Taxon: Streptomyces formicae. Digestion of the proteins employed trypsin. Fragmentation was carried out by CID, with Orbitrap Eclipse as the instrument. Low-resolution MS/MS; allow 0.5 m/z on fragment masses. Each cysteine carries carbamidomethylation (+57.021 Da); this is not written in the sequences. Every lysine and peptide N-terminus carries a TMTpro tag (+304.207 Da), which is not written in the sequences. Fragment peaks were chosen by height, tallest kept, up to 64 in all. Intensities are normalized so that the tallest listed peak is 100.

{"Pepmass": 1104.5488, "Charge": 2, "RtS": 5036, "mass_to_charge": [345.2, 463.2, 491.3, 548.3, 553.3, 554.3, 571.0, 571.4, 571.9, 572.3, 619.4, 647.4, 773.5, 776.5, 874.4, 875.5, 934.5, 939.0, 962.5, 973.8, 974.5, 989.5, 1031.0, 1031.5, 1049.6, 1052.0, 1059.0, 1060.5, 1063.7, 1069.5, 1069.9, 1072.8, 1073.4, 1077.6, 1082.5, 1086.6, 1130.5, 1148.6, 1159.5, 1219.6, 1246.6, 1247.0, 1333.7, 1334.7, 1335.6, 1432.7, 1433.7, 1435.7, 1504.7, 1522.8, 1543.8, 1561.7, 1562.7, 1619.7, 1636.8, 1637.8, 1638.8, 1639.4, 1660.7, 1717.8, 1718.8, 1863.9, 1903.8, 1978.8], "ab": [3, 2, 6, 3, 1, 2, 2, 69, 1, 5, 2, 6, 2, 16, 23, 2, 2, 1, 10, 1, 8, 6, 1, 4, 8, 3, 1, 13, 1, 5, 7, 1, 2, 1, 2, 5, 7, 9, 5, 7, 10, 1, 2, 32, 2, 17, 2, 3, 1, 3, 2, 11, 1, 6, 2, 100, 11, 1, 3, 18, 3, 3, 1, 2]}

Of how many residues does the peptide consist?
17 residues in total.

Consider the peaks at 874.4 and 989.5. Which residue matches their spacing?
The residue matching the gap of 115.1 is aspartate (D), residue mass 115.0.

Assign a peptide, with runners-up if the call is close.
WGVEWSVADTSDPEAVR
Reliability: almost certain

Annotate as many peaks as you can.
m/z 1637.8: b12
m/z 571.4: y5
m/z 1334.7: b9
m/z 874.4: y8
m/z 1717.8: y16
m/z 1432.7: y13
m/z 776.5: b4
m/z 1060.5: y10
m/z 1561.7: y14
m/z 1638.8: b12 isotope
m/z 1246.6: y12
m/z 962.5: b5
m/z 1148.6: b7
m/z 1049.6: b6
m/z 1219.6: b8
m/z 1130.5: b7-H2O
m/z 1619.7: b12-H2O
m/z 647.4: b3
m/z 989.5: y9
m/z 491.3: b1
m/z 1159.5: y11
m/z 1031.5: b6-H2O
m/z 548.3: b2
m/z 1660.7: y15
m/z 345.2: y3
m/z 1435.7: b10
m/z 1718.8: y16 isotope
m/z 1522.8: b11
m/z 1863.9: b14
m/z 1335.6: b9 isotope
m/z 1433.7: y13 isotope
m/z 934.5: a5
m/z 1543.8: y14-H2O
m/z 463.2: a1
m/z 619.4: a3
m/z 554.3: y5-NH3
m/z 875.5: y8 isotope
m/z 1562.7: y14 isotope

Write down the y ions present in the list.
y3, y5, y8, y9, y10, y11, y12, y13, y14, y15 and y16.